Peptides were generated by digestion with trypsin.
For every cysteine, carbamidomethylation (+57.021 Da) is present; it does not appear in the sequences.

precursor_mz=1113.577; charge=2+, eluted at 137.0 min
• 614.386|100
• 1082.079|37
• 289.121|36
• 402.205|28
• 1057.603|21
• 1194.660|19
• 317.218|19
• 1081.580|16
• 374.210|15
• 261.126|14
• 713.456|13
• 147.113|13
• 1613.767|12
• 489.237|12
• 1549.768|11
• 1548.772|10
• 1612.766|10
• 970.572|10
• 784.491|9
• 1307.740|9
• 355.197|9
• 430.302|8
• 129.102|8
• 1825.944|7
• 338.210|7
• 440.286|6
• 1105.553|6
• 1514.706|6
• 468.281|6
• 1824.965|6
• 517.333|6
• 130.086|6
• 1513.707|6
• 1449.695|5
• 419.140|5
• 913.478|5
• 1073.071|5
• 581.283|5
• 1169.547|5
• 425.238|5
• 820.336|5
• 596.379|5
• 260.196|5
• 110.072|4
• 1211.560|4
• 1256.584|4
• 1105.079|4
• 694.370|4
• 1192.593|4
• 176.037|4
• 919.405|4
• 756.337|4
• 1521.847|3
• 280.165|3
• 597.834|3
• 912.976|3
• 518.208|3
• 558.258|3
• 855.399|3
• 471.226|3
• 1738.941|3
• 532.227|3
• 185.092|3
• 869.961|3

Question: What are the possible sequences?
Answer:
1. [+27.9949]-M[+15.9949]LISSEDVLHSWAVPSLGLK	90%

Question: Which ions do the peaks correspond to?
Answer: imm H (110.07), y1-18 (129.10), y1-17 (130.09), y1 (147.11), b1 (176.04), internal-PS (185.09), y2 (260.20), a2 (261.13), b2 (289.12), y3 (317.22), b3-64 (338.21), internal-AVPS (355.20), a3 (374.21), b3 (402.21), internal-SSED (419.14), b4-64 (425.24), y4 (430.30), internal-PSLGL (468.28), b4-18 (471.23), b4 (489.24), y5 (517.33), b5-18 (558.26), y6-18 (596.38), y11^2 (597.83), y6 (614.39), y7 (713.46), b7-64 (756.34), y8 (784.49), b7 (820.34), y17^2 (912.98), y17^2+i (913.48), b8 (919.41), y9 (970.57), y10 (1057.60), prec-64^2 (1081.58), prec-64^2+i (1082.08), b10-64 (1105.55), b10 (1169.55), y11 (1194.66), b11 (1256.58), y12 (1307.74), b13-64 (1449.70), b13 (1513.71), b13+i (1514.71), y14 (1521.85), b14-64 (1548.77), b14-64+i (1549.77), b14 (1612.77), b14+i (1613.77)

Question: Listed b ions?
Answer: b1, b2, b3, b4, b7, b8, b10, b11, b13 and b14.

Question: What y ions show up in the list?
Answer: y1, y2, y3, y4, y5, y6, y7, y8, y9, y10, y11, y12, y14 and y17.

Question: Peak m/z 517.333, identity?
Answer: The peak at m/z 517.333 is y5: the last 5 residues (SLGLK), charge 1+.

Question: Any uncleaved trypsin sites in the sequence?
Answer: No site was missed.